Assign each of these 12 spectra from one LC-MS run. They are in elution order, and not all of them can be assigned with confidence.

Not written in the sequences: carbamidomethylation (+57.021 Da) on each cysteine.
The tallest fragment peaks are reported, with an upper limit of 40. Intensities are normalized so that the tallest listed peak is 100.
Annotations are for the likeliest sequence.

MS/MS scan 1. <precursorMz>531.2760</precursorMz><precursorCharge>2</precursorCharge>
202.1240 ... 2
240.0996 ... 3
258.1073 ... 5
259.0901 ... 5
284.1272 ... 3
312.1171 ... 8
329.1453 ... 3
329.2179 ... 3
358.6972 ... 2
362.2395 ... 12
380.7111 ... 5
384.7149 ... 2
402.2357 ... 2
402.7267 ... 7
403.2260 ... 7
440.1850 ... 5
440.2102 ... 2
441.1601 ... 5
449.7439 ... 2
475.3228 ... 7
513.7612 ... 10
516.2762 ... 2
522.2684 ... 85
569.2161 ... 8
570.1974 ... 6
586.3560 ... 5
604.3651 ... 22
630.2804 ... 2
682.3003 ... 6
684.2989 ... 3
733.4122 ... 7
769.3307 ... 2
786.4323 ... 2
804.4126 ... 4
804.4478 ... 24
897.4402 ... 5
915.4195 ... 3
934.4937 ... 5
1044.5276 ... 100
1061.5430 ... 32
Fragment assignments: 362.24 [y3], 475.32 [y4], 604.37 [y5], 733.41 [y6], 804.45 [y7], 402.73 [y7++], 258.11 [b2], 329.15 [b3], 586.36 [y5-H2O], 358.70 [y6-NH3++], 786.43 [y7-H2O], 240.10 [b2-H2O], 312.12 [b3-NH3], 441.16 [b4-NH3], 569.22 [b5-H2O], 570.20 [b5-NH3], 682.30 [b6-H2O], 769.33 [b7-H2O], 522.27 [parent-H2O++], 1061.54 [parent], 259.09 [EE internal], 329.22 [ISK internal]
Shortlist: {"QQ[+0.9840]AEEISKK": "95%"}
Formula: C44H76N12O18
Organism: Caulobacter vibrioides

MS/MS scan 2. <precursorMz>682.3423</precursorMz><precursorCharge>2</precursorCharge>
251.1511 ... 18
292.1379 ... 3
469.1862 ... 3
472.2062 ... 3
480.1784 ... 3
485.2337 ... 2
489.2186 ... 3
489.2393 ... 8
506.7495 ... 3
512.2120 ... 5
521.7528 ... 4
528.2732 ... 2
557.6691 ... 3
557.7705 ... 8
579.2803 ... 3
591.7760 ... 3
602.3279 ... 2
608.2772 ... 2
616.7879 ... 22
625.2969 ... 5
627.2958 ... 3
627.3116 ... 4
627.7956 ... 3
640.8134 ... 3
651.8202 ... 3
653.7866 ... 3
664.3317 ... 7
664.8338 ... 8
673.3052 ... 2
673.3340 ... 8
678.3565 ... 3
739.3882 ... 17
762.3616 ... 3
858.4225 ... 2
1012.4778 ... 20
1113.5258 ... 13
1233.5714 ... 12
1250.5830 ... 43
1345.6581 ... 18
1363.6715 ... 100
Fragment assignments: 489.24 [y4], 602.33 [y5], 739.39 [y6], 1012.48 [y9], 506.75 [y9++], 1113.53 [y10], 1250.58 [y11], 251.15 [b2], 625.30 [b6], 762.36 [b7], 472.21 [y4-NH3], 1233.57 [y11-NH3], 616.79 [y11-H2O++], 521.75 [b10-H2O++], 673.33 [parent-H2O++], 1363.67 [parent]
Shortlist: {"LHTGTDHLGQER": "99%"}
Formula: C56H90N20O20
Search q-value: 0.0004
Organism: Caulobacter vibrioides

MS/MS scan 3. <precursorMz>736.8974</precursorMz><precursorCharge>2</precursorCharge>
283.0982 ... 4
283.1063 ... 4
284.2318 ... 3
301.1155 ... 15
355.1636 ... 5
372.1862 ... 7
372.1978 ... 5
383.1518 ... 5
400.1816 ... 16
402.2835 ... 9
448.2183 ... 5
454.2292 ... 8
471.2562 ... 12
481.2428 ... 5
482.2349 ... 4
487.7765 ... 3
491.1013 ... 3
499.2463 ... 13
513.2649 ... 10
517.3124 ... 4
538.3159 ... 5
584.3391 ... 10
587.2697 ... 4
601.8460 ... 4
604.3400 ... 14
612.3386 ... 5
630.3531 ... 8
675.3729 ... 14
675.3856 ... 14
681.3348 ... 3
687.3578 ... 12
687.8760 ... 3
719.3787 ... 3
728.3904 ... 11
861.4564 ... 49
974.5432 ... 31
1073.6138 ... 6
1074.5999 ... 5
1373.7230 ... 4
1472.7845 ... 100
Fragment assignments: 402.28 [y3], 517.31 [y4], 604.34 [y5], 675.37 [y6], 861.46 [y7], 974.54 [y8], 487.78 [y8++], 1073.61 [y9], 1373.72 [y12], 687.36 [y12++], 400.18 [b4], 499.25 [b5], 612.34 [b6], 383.15 [b4-NH3], 481.24 [b5-H2O], 372.19 [a4], 471.26 [a5], 584.34 [a6], 728.39 [parent-NH3++], 1472.78 [parent], 301.12 [N[+0.9840]GQ internal]
Shortlist: {"VN[+0.9840]GQVIWASDVKR": "65%", "VNGQ[+0.9840]VIWASDVKR": "25%"}
Positional isomers that this scan does not fully resolve.
Organism: Caulobacter vibrioides

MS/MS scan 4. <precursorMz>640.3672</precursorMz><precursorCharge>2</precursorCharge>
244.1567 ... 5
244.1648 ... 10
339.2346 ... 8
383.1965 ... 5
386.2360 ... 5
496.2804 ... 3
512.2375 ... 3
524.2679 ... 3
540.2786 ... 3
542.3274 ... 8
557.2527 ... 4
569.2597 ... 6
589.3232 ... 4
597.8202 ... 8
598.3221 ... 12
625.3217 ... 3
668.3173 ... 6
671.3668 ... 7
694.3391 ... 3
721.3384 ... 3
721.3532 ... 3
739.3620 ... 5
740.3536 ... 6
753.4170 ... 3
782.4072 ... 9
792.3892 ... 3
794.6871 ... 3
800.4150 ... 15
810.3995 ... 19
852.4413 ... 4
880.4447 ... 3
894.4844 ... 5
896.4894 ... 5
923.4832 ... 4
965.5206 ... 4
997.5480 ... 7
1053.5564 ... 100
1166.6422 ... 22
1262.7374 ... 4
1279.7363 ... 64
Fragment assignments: 244.16 [y2], 386.24 [y4], 542.33 [y6], 671.37 [y7], 800.42 [y8], 1053.56 [y11], 1166.64 [y12], 894.48 [b9], 965.52 [b10], 782.41 [y8-H2O], 896.49 [y9-NH3]
Shortlist: {"IIGT[-18.0106]IEEGVAAPK": "90%"}
Formula: C58H98N14O18
Organism: Caulobacter vibrioides

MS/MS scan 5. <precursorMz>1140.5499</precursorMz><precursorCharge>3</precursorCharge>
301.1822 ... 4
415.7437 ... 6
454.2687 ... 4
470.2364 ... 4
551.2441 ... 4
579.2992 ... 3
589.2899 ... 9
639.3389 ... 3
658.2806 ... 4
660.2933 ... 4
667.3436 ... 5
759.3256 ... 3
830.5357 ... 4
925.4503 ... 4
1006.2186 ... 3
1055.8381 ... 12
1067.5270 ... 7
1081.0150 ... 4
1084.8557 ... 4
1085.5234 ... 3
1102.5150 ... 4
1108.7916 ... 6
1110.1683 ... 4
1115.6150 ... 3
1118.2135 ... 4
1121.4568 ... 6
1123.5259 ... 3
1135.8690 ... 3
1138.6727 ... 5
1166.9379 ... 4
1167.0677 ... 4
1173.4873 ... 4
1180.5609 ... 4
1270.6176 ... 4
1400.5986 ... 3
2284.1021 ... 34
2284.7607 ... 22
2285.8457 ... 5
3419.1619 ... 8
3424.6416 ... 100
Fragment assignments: 589.29 [y5], 415.74 [y7++], 579.30 [y10++], 925.45 [y16++], 667.34 [b7], 551.24 [b6-NH3]
Shortlist: {"APSPSQVNTGFSNPVSNYQSISN[+0.9840]PDLKPETSR": "30%", "APSPSQVNTGFSNPVSN[+0.9840]YQSISNPDLKPETSR": "10%", "APSPSQVNTGFSNPVSNYQ[+0.9840]SISNPDLKPETSR": "5%", "APSPSQVN[+0.9840]TGFSNPVSNYQSISNPDLKPETSR": "5%"}
Positional isomers that this scan does not fully resolve.

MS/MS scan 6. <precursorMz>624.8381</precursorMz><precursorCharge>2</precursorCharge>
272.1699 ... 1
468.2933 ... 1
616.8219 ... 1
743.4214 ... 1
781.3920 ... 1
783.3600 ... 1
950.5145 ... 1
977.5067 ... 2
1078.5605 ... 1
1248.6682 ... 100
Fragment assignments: 272.17 [y2], 468.29 [y4], 743.42 [y7], 1078.56 [y10], 781.39 [b8], 977.51 [b10], 1248.67 [parent]
Shortlist: {"AVLAEFGAPVPR, carrying a sodium ion in place of a proton (+21.982 Da) at an undetermined site": "40%"}

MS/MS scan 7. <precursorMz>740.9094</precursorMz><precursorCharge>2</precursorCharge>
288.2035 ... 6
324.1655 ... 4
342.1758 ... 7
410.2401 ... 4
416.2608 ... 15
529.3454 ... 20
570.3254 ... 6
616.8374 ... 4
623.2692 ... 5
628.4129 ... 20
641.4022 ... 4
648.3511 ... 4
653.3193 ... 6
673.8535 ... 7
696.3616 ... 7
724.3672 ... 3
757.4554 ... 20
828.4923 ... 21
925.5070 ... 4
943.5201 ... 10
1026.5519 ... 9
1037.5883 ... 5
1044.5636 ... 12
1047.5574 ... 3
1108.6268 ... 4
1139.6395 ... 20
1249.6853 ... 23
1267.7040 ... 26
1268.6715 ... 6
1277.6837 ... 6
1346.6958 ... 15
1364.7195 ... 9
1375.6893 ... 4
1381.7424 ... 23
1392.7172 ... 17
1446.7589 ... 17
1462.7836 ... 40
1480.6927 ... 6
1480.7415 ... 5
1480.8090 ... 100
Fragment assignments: 288.20 [y2], 416.26 [y3], 529.35 [y4], 628.41 [y5], 757.46 [y6], 828.49 [y7], 943.52 [y8], 1026.55 [y9], 1139.64 [y10], 570.33 [y10++], 1267.70 [y11], 1381.74 [y12], 342.18 [b3], 653.32 [b6], 724.37 [b7], 925.51 [y8-H2O], 1249.69 [y11-H2O], 1364.72 [y12-NH3], 324.17 [b3-H2O], 696.36 [a7], 1480.81 [parent]
Shortlist: {"VNQLT[-18.0106]DAEVLQIR": "75%"}

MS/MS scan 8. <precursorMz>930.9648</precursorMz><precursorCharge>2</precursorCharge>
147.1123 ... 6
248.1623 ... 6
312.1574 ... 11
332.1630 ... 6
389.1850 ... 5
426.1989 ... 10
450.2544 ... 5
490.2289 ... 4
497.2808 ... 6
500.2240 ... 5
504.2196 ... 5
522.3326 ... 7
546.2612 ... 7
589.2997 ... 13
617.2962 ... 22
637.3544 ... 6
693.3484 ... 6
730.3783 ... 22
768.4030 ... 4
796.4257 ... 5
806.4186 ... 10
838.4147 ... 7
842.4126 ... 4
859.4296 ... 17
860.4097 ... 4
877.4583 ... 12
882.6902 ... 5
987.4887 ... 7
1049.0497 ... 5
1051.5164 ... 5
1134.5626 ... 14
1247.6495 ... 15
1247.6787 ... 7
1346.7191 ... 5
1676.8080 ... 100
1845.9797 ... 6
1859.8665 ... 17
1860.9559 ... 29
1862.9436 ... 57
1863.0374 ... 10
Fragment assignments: 147.11 [y1], 522.33 [y4], 637.35 [y5], 1051.52 [y9], 1676.81 [y15], 617.30 [y11-H2O++], 312.16 [PDV internal], 426.20 [PDVN internal]
Shortlist: {"AIPDVNAEIDGQ[+0.9840]DVIYK": "40%", "AIPDVN[+0.9840]AEIDGQDVIYK": "10%"}
Positional isomers that this scan does not fully resolve.

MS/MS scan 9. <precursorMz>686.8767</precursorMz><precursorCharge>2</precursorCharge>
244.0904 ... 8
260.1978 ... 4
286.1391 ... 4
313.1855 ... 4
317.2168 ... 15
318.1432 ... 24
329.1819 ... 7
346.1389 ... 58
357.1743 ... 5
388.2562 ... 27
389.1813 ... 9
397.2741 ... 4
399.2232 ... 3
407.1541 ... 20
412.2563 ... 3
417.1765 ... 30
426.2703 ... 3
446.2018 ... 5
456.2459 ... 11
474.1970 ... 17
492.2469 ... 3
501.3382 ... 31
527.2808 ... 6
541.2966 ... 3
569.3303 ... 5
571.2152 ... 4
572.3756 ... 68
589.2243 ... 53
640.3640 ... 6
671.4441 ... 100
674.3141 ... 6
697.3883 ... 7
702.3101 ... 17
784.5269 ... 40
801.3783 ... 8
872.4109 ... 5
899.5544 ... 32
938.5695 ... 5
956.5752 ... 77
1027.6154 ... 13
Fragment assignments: 260.20 [y2], 317.22 [y3], 388.26 [y4], 501.34 [y5], 572.38 [y6], 671.44 [y7], 784.53 [y8], 899.55 [y9], 956.58 [y10], 1027.62 [y11], 346.14 [b3], 417.18 [b4], 474.20 [b5], 589.22 [b6], 702.31 [b7], 801.38 [b8], 872.41 [b9], 938.57 [y10-H2O], 571.22 [b6-H2O], 318.14 [a3], 389.18 [a4], 446.20 [a5], 674.31 [a7], 244.09 [AGD internal], 286.14 [GDI internal], 313.19 [ALAG internal], 357.17 [AGDI internal], 399.22 [DIVA internal], 407.15 [YAGD internal]
Shortlist: {"[-18.0106]-EAYAGDIVALAGLK": "75%"}

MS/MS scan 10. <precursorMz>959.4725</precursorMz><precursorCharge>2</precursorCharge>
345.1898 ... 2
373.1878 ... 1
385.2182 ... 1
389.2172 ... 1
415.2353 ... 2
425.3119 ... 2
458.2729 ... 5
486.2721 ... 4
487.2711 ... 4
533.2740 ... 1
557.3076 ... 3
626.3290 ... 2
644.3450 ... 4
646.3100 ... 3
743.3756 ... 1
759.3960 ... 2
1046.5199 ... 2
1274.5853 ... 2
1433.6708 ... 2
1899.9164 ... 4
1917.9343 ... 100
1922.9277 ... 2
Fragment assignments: 646.31 [y5], 759.40 [y6], 1046.52 [y9], 1274.59 [y11], 373.19 [b4], 486.27 [b5], 557.31 [b6], 644.35 [b7], 385.22 [y3-H2O], 626.33 [b7-H2O], 345.19 [a4], 458.27 [a5], 1917.93 [parent]
Shortlist: {"APGFIASPMTDALNEQQK": "90%"}
Formula: C83H132N22O28S
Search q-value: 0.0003
Organism: Caulobacter vibrioides

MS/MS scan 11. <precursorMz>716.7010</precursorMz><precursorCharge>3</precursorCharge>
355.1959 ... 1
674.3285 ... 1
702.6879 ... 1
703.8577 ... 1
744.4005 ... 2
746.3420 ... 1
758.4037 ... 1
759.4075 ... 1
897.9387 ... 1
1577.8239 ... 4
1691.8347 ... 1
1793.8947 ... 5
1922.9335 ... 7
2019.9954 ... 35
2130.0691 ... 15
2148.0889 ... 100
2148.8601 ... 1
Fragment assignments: 744.40 [y6], 1577.82 [y14], 1793.89 [y16], 1922.93 [y17], 2020.00 [y18], 355.20 [b3], 2148.09 [parent]
Shortlist: {"KPETDAQLVAESIAQQLER and a sodium ion in place of a proton (+21.982 Da), position not fixed by the fragments": "40%"}

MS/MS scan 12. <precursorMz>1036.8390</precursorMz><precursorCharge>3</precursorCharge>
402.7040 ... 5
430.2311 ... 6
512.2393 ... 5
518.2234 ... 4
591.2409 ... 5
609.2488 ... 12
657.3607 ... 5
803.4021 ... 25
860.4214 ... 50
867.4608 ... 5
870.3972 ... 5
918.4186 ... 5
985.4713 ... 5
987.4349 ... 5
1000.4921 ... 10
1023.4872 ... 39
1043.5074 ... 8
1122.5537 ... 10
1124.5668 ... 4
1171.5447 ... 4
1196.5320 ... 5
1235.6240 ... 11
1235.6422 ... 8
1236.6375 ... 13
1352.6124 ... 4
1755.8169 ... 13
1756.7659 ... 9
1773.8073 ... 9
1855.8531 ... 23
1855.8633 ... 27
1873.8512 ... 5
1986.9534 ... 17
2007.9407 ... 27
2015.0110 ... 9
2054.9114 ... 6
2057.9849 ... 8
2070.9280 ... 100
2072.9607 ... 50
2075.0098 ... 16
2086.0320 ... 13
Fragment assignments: 803.40 [y7], 860.42 [y8], 1023.49 [y9], 512.24 [y9++], 1122.55 [y10], 1235.64 [y11], 430.23 [b5], 657.36 [b8], 1000.49 [b11], 1873.85 [b20], 1986.95 [b21], 2086.03 [b22], 867.46 [b10-H2O], 1855.85 [b20-H2O]
Shortlist: {"GSALTGGLDLN[+0.9840]GDGDTLDTVLVYGPNTTNTR": "80%"}

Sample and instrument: This one is from Caulobacter vibrioides NA1000. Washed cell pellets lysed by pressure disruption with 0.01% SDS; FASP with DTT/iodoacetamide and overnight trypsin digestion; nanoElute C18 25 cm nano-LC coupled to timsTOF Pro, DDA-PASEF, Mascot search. Sample conditions: strain: NA1000; material: whole cells. Digestion protease: trypsin. Recorded on timsTOF Pro.